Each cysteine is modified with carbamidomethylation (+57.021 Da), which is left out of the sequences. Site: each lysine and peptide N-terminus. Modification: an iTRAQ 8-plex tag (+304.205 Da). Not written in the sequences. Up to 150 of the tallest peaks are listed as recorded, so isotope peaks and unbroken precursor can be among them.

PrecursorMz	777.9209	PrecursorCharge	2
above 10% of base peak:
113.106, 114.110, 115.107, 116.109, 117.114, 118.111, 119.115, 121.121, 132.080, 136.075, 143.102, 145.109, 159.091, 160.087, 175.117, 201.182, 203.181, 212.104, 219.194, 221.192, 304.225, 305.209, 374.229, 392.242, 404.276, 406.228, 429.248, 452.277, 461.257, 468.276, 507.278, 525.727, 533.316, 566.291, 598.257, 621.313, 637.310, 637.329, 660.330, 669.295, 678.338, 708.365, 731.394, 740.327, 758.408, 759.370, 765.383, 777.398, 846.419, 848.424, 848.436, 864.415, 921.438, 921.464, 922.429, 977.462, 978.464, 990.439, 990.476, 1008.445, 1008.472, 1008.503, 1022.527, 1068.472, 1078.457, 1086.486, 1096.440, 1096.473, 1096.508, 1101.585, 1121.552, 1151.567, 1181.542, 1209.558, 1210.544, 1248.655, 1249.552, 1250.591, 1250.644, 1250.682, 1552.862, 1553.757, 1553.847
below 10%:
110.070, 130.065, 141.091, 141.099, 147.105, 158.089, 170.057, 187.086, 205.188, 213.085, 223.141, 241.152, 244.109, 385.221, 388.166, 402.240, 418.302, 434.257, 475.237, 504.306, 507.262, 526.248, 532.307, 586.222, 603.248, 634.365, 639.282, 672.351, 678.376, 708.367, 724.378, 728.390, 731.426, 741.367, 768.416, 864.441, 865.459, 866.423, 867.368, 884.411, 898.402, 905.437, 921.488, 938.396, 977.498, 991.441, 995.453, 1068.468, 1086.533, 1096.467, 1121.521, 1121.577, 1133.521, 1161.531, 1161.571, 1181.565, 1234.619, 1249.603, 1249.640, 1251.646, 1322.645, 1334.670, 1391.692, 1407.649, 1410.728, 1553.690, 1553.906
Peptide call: VETYLNENLR - 0.90
Mods: only the fixed ones
Calculated mass: 1553.8356 Da
Precursor error: -5.4 ppm
Explained intensity: 20%
Backbone bonds with an ion: 6 of 9
From protein: Structural maintenance of chromosomes protein 3 (Smc3, Q9CW03)
Observed mass: 1553.827 Da
Interpreted peaks: 1151.567 [y9], 117.114 [tag reporter], 118.111 [tag reporter], 113.106 [tag reporter], 121.121 [tag reporter], 114.110 [tag reporter], 119.115 [tag reporter], 116.109 [tag reporter], 1022.527 [y8], 175.117 [y1], 1250.591 [b8-NH3], 758.408 [y6], 115.107 [tag reporter], 404.276 [b1], 305.209 [cleaved tag], 533.316 [b2], 136.075 [Y immonium], 741.367 [y6-NH3], 921.488 [y7], 385.221 [y3-NH3], 402.240 [y3], 1249.640 [b8-H2O], 158.089 [y1-NH3], 634.365 [b3]

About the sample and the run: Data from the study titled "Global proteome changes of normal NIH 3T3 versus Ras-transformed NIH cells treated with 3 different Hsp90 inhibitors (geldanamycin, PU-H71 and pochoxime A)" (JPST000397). The biological source of the sample is Mus musculus. Sample conditions: material: cultured fibroblast cells; time: 24 h treatment; medium: DMEM with 10% fetal bovine serum; mixed in run: normal NIH-3T3 and Ras-transformed NIH-3T3 cells treated with vehicle (DMSO), geldanamycin, PU-H71 or pochoxime A. The proteins were cleaved with trypsin. Instrument used: TripleTOF 5600.